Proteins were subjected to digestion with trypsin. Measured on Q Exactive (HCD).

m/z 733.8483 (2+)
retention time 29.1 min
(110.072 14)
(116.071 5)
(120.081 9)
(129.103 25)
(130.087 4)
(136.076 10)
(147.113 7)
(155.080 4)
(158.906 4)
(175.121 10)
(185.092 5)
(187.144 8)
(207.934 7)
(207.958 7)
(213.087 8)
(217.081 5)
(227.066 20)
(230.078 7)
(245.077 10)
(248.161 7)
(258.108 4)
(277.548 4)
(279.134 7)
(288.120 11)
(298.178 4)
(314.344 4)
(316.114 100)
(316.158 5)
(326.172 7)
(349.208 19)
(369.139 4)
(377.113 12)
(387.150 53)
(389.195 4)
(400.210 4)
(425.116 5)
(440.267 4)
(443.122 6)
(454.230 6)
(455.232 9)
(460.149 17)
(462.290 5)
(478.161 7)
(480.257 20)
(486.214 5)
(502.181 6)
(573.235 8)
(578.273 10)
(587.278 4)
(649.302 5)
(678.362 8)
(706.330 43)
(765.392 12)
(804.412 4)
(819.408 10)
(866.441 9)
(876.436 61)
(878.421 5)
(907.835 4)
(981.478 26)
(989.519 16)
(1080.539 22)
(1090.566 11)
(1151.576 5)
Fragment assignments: y1 +R at 175.121, y5 at 578.273, y7 +GA at 706.330, y8 +I at 819.408, y9 +G at 876.436, y10 +I at 989.519, y11 +T at 1090.566, b2 +DN at 230.078, b3 +M[Oxidation] at 377.113, b4 +T at 478.161, b4-H2O at 460.149, b5-H2O at 573.235
Candidate sequences: {"DNM[Oxidation]TIGIGAGQMSR": "90%"}
Modifications: oxidation on M3; Formula: C57H99N19O22S2; Precursor error: +11.4 ppm; Matched intensity: 28%; Backbone bonds with an ion: 8 of 13; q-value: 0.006; Neutral mass: 1465.682 Da; Residues the ladder does not order: D1-N2, G8-A9, G10-S13